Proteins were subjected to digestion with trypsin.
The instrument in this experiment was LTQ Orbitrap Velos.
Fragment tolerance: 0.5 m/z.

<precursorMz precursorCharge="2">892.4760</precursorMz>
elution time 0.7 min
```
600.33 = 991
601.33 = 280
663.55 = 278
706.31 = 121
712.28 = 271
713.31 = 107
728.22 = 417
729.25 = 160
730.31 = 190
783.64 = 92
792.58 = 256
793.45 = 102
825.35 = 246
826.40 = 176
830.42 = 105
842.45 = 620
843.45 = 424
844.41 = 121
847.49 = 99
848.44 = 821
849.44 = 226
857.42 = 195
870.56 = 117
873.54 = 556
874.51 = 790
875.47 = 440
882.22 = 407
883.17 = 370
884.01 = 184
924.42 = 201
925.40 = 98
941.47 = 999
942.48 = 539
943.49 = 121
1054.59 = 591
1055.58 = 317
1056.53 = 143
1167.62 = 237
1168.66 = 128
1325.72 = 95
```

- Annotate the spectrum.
  y5 at 600.33, y7 +NK at 842.45, y8 +V at 941.47, y9 +I at 1054.59, y10 +L at 1167.62, y12 +GT at 1325.72, y12(2+) at 663.55, y14(2+) +EE at 792.58, y15(2+) +E at 857.42, b7 at 730.31, b10 +IVN at 1056.53, b7-18 at 712.28, b8-18 at 825.35, b9-18 at 924.42, y13(2+) or y6 at 728.22, y5 M+1 at 601.33, b7-18 M+1 at 713.31, b9-18 M+1 at 925.40, y9 M+1 at 1055.58, y10 M+1 at 1168.66

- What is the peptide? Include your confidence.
  1) AEEEGTLIVNKPQSLR, 0.99

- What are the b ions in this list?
  b7 and b10.